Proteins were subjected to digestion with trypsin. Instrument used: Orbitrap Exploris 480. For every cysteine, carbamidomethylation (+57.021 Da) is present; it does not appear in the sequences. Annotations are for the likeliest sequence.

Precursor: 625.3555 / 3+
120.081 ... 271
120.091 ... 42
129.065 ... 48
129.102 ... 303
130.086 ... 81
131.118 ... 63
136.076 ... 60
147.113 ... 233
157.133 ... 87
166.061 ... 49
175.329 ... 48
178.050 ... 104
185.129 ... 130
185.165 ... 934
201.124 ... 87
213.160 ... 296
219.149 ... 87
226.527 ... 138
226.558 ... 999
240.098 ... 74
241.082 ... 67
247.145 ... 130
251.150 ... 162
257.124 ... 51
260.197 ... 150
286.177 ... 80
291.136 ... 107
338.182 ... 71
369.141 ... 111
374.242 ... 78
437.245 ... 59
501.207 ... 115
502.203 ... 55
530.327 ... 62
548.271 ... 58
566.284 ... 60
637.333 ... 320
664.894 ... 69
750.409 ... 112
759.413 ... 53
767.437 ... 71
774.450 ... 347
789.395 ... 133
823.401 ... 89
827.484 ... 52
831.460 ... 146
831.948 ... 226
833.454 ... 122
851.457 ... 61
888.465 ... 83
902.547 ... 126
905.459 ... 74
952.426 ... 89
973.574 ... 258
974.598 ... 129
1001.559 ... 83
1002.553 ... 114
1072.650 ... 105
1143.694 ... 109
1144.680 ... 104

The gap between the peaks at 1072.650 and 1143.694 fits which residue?
Gap 71.044: alanine (A), residue mass 71.037.

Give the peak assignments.
120.081  imm. F
129.102  y1-H2O
130.086  y1-NH3
147.113  y1
185.165  a2
213.160  b2
257.124  internal NAA
374.242  y4
530.327  y6
664.894  y14^2+
774.450  y8
831.460  y17^2+
902.547  y9
973.574  y10
1072.650  y11
1143.694  y12

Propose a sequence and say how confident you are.
LVEGFNAAVAKPFGVGAVK
Match confidence: 99%
Not ruled out: none